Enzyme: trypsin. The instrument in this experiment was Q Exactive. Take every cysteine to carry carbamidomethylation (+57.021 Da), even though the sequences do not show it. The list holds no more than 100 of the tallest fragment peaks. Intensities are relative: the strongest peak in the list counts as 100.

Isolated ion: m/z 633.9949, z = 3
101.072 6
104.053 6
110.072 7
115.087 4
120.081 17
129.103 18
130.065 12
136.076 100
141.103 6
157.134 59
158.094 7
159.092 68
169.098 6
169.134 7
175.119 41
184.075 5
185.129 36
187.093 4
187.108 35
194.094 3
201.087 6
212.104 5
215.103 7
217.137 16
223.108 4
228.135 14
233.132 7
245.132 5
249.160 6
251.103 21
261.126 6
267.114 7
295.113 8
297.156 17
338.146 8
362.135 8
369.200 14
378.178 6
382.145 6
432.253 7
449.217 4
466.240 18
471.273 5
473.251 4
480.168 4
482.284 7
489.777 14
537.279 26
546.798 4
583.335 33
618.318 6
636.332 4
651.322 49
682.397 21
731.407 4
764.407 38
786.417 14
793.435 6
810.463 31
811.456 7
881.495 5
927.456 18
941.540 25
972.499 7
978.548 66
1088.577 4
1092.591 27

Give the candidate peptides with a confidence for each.
LAESYMINPAQVTIGHR, probability 99%

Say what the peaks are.
imm(Y) = 136.076; y9 = 978.548; a2 = 157.134; y1 = 175.119; b2 = 185.129; y5 = 583.335; y7 = 810.463; y10 = 1092.591; internal-SY = 251.103; y6 = 682.397; internal-PAQ = 297.156; internal-MI-28 = 217.137; y3 = 369.200; y9(2+) = 489.777; internal-IN = 228.135; internal-YM = 295.113; y4 = 482.284; imm(H) = 110.072; internal-YM-28 = 267.114; y4-17(2+) = 233.132; y1-17 = 158.094; y7-17 = 793.435; internal-PA = 169.098; imm(M) = 104.053; internal-SYM = 382.145; internal-PA-28 = 141.103; imm(Q) = 101.072; internal-AE = 201.087; y8 = 881.495; internal-MI = 245.132; internal-NP = 212.104; internal-SY-28 = 223.108; y10(2+) = 546.798